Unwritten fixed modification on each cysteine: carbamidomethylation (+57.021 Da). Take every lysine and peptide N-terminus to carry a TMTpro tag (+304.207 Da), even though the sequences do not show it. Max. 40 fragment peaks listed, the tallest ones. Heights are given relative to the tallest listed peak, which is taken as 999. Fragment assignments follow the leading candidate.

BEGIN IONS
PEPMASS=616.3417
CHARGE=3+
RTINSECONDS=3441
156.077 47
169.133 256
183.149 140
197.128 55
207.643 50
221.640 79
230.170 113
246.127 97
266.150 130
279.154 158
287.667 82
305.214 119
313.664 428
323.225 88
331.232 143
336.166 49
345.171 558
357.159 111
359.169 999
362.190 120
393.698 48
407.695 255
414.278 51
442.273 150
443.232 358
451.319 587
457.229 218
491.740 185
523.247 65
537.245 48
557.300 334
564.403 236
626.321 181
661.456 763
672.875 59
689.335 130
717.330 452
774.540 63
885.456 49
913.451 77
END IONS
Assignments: 169.133 is int(PV-CO); 197.128 is int(PV); 221.640 is b1++; 279.154 is b2++; 305.214 is tag ion; 331.232 is y3++; 357.159 is int(CPV); 359.169 is b3++; 407.695 is b4++; 414.278 is a1; 442.273 is b1; 451.319 is y1; 457.229 is b5++; 537.245 is b6++; 557.300 is b2; 564.403 is y2; 661.456 is y3; 689.335 is a3; 717.330 is b3; 774.540 is y4; 885.456 is a5; 913.451 is b5
Putative peptide: HDCPVCLPLK
Confidence: 99%
Modified residues: only the fixed ones
Calculated monoisotopic mass: 1846.0090 Da
Error: -3.1 ppm
Explained intensity: 66%
Neutral mass: 1846.003 Da

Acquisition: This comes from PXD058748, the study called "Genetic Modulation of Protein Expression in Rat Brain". The sample was prepared from Rattus norvegicus. Conditions of this sample: material: whole brain. Protein cleavage by trypsin. The measurements used Orbitrap Fusion as the mass spectrometer and HCD for fragmentation.